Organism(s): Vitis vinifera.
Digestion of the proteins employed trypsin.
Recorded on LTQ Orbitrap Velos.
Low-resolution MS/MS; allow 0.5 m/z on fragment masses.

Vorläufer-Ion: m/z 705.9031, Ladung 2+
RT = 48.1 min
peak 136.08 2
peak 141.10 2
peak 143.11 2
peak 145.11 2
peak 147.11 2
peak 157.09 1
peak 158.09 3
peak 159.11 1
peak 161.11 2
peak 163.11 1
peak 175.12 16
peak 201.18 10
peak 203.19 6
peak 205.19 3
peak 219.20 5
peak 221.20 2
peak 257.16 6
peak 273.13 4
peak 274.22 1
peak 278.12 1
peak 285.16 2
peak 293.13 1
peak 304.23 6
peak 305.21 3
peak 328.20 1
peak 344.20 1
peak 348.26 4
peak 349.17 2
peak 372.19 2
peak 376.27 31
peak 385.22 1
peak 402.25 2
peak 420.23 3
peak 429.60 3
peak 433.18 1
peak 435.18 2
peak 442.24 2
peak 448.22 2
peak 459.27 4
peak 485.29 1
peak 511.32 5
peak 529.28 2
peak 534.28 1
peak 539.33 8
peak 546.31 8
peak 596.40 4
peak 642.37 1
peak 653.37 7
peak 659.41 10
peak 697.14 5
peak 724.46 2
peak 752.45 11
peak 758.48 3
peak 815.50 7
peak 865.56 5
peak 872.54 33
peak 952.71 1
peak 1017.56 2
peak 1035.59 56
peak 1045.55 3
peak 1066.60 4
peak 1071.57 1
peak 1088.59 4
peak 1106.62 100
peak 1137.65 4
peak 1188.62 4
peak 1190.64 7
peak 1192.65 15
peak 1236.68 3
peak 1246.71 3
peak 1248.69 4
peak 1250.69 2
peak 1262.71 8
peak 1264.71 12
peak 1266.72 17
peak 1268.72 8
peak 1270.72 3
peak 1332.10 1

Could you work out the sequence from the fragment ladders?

Neutral mass 1409.792 Da (precursor m/z 705.9031, 2+).

The y series is read from the C-terminus and starts from water plus a proton (19.018):
y1 175.12: +156.10 = R
y 402.25: +227.13 = a gap (could be A + R, or L/I + N, or Q + V, in either order)
y 459.27: +57.02 = G
y 546.31: +87.04 = S
y 659.41: +113.10 = L/I
y 758.48: +99.07 = V
y 815.50: +57.02 = G
y 872.54: +57.04 = G
y 1035.59: +163.05 = Y
Beyond the last y ion, up to the whole peptide (MH+): 375.21 = A with the terminal +304.21

Beginning at a proton (1.007), read the b ions from the N-terminus:
b1 376.27: +375.26 = A with the terminal +304.21
b2 539.33: +163.06 = Y
b3 596.40: +57.07 = G
b4 653.37: +56.97 = G
b5 752.45: +99.08 = V
b6 865.56: +113.11 = L/I
b 1066.60: +201.04 = a gap (could be N + S, in either order)
b 1137.65: +71.05 = A
b 1236.68: +99.03 = V
Remaining mass between the last b ion and MH+ - H2O: 156.11 = R

Across the two ladders, b 1066.60 to the complement of y 402.25: 57.04 = G

The matched peptide is (+304.21)-AYGGVLSGGAVR, calculated mass 1409.793 Da. The steps do not tell L from I, so the letters chosen there are not shown by the ladders.

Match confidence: 0.99
Fragment annotation: 136.08 imm Y | 158.09 y1-NH3 | 175.12 y1 | 257.16 y2-NH3 | 348.26 a1 | 376.27 b1 | 402.25 y4 | 459.27 y5 | 511.32 a2 | 529.28 y6-NH3 | 539.33 b2 | 546.31 y6 | 596.40 b3 | 653.37 b4 | 659.41 y7 | 724.46 a5 | 752.45 b5 | 758.48 y8 | 815.50 y9 | 865.56 b6 | 872.54 y10 | 1017.56 y11-H2O | 1035.59 y11 | 1066.60 b9 | 1137.65 b10 | 1236.68 b11